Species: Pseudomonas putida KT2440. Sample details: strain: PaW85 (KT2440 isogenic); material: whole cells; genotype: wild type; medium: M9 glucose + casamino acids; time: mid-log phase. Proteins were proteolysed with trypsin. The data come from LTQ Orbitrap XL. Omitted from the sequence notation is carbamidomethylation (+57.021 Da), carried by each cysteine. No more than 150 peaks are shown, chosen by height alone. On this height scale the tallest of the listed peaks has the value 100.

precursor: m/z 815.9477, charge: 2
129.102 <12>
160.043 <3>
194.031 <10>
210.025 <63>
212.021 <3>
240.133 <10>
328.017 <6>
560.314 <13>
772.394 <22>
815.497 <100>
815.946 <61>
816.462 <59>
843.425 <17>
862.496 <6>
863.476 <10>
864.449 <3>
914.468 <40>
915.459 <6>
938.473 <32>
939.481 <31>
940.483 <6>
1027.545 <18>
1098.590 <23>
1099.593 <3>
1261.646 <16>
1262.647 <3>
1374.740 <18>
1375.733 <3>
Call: KQLYAIAAPDASVQR
Match confidence: 99%
Runners-up: none close
Chemical formula: C72H119N21O22 | Precursor error: -1.8 ppm | Bonds covered: 8 of 14 | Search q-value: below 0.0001 | Measured neutral mass: 1629.881 Da
Identified fragments:
560.31: y5
772.39: y7
843.43: y8
914.47: y9
1027.55: y10
1098.59: y11
1261.65: y12
1374.74: y13
240.13: b2-NH3
815.95: parent++
1099.59: y11 isotope
1262.65: y12 isotope
1375.73: y13 isotope